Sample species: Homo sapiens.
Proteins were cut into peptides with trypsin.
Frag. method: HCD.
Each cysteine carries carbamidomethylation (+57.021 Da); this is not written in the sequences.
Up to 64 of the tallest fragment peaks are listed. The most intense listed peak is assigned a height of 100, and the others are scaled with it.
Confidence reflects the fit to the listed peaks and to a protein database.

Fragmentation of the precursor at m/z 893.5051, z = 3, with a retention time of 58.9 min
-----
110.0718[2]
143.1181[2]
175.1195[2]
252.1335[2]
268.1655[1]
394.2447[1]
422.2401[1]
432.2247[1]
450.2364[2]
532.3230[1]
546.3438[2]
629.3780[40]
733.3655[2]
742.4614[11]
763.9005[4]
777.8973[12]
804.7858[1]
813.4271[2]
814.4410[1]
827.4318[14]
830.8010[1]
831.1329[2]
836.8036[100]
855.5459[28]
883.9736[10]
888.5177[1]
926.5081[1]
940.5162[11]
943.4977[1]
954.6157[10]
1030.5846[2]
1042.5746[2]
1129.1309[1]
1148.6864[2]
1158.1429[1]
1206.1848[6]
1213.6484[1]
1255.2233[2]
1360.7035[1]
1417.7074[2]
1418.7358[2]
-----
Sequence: GIPPGPTPWPLVGNFGHVLLPPFLR [90%]
Modifications: none; Molecular formula: C132H196N32O28; From protein: Cytochrome P450 2U1 (CYP2U1, Q7Z449); Location: 58-82; Measured neutral mass: 2677.493 Da
Matched peaks: H immonium 110.0718 | a2 143.1181 | y1 175.1195 | int PPG 252.1335 | b3 268.1655 | a5 394.2447 | b5 422.2401 | int PPGPT 450.2364 | y4 532.3230 | y9++ 546.3438 | y5 629.3780 | y6 742.4614 | y23+++ 836.8036 | y7 855.5459 | y16++ 888.5177 | y8 954.6157 | y20++ 1129.1309 | y10 1148.6864 | y22++ 1206.1848